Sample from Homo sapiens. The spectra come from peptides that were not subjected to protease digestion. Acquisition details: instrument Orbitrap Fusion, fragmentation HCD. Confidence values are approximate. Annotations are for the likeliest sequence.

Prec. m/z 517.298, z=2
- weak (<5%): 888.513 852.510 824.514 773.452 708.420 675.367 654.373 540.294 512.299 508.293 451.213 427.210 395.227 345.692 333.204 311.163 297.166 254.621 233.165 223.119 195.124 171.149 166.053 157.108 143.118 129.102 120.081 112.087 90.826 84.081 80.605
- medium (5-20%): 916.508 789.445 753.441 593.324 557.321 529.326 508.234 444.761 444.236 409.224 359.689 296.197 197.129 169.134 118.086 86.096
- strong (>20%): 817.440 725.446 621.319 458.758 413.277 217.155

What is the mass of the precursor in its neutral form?
M = (m/z − 1.00728) × 2 = 1032.581 Da.

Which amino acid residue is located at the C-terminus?
Valine, written V.

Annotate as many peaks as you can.
- 118.086: y1
- 217.155: y2
- 413.277: y4
- 451.213: b3
- 508.234: b4
- 254.621: b4++
- 621.319: b5
- 311.163: b5++
- 359.689: b6++
- 817.440: b7
- 409.224: b7++
- 916.508: b8
- 458.758: b8++
- 444.236: b4-CH4SO
- 557.321: b5-CH4SO
- 654.373: b6-CH4SO
- 753.441: b7-CH4SO
- 852.510: b8-CH4SO
- 593.324: a5
- 789.445: a7
- 888.513: a8
- 508.293: precursor-H2O++
- 169.134: int(PV-CO)
- 197.129: int(PV)
- 296.197: int(PVV)
- 86.096: Imm-L/I
- 112.087: Imm-R-NH3
- 120.081: Imm-F

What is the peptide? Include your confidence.
RM(ox)FGIPVVV
Est. probability: 99%
Other contenders: none in contention

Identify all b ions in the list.
b3, b4, b5, b6, b7 and b8.

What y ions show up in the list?
y1, y2 and y4.